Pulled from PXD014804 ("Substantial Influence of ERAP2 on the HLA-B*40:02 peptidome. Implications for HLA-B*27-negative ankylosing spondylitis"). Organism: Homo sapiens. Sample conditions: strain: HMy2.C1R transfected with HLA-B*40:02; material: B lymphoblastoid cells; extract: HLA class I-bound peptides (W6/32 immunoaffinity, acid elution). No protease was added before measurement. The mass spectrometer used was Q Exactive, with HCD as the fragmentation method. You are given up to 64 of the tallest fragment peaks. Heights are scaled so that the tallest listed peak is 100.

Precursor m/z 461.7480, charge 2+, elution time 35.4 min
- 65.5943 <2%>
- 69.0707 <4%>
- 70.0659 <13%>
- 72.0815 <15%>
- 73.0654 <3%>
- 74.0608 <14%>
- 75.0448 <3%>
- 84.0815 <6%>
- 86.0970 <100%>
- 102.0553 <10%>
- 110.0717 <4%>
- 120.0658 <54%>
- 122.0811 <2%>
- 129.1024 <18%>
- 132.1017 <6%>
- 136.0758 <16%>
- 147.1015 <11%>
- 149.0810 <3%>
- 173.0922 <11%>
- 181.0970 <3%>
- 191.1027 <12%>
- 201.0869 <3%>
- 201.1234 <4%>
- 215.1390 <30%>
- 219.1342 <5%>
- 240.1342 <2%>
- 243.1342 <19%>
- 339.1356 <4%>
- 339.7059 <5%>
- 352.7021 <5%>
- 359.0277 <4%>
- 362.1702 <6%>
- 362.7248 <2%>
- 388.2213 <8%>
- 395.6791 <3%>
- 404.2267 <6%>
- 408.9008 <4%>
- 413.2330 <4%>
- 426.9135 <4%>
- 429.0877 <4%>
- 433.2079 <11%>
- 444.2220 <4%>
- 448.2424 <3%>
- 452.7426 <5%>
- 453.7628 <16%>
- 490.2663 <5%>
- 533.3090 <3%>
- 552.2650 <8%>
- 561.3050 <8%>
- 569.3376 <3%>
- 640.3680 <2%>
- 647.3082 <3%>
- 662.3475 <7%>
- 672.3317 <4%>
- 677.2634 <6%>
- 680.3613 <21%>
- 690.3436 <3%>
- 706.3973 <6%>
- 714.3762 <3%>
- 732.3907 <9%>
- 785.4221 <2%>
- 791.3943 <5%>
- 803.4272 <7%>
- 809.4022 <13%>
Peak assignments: 120.0658 (y1); 191.1027 (y2); 552.2650 (y5); 680.3613 (y6); 809.4022 (y7); 243.1342 (b2); 569.3376 (b5); 732.3907 (b6); 803.4272 (b7); 102.0553 (y1-H2O); 173.0922 (y2-H2O); 662.3475 (y6-H2O); 791.3943 (y7-H2O); 714.3762 (b6-H2O); 785.4221 (b7-H2O); 215.1390 (a2); 452.7426 (p-H2O^2); 362.1702 (internal PTY); 433.2079 (internal PTYA); 490.2663 (internal KPTY); 70.0659 (imm(P)); 74.0608 (imm(T)); 84.0815 (imm(K-NH3)); 86.0970 (imm(L/I)); 136.0758 (imm(Y))
Putative IDs:
* IEKPTYAT [0.99]
Formula: C42H67N9O14; Precursor mass error: +0.8 ppm; Share of listed intensity explained: 66%; Cleavages seen: 6 of 7; Source protein: Actin-related protein 3 (ACTR3, P61158); Precursor neutral mass: 921.481 Da